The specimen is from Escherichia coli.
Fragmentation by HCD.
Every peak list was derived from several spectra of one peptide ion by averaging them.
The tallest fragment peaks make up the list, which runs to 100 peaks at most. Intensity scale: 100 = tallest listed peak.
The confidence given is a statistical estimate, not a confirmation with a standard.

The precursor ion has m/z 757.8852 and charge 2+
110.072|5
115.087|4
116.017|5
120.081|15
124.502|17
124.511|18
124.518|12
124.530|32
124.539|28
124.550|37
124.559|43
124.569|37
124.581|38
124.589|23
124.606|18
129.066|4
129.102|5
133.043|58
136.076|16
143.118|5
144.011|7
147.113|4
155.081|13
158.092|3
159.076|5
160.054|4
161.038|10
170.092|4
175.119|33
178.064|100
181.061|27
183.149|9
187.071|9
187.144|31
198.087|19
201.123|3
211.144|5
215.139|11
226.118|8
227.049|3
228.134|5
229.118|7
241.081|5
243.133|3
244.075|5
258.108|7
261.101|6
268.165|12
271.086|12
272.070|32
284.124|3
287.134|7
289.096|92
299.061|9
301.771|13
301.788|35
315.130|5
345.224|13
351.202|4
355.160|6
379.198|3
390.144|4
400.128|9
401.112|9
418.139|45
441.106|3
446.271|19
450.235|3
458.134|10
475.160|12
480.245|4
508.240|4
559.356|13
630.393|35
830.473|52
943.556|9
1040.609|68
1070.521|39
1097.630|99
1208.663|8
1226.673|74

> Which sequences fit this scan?
C(cam)QEGPLAEALTGLR - 99%

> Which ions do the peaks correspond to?
a1 at 133.043 | int. GP at 155.081 | y1-NH3 at 158.092 | int. TG at 159.076 | y1 at 175.119 | int. PL-CO at 183.149 | int. EG at 187.071 | int. LT-CO at 187.144 | int. PL at 211.144 | int. LT at 215.139 | int. QE at 258.108 | a2 at 261.101 | int. GPL at 268.165 | b2-H2O at 271.086 | b2-NH3 at 272.070 | int. EGP at 284.124 | b2 at 289.096 | int. QEG at 315.130 | y3 at 345.224 | a3 at 390.144 | b3-H2O at 400.128 | b3-NH3 at 401.112 | b3 at 418.139 | y4 at 446.271 | b4-NH3 at 458.134 | b4 at 475.160 | y5 at 559.356 | y6 at 630.393 | y8 at 830.473 | y9 at 943.556 | y10 at 1040.609 | y11 at 1097.630 | y12-H2O at 1208.663 | y12 at 1226.673

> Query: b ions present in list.
b2, b3 and b4.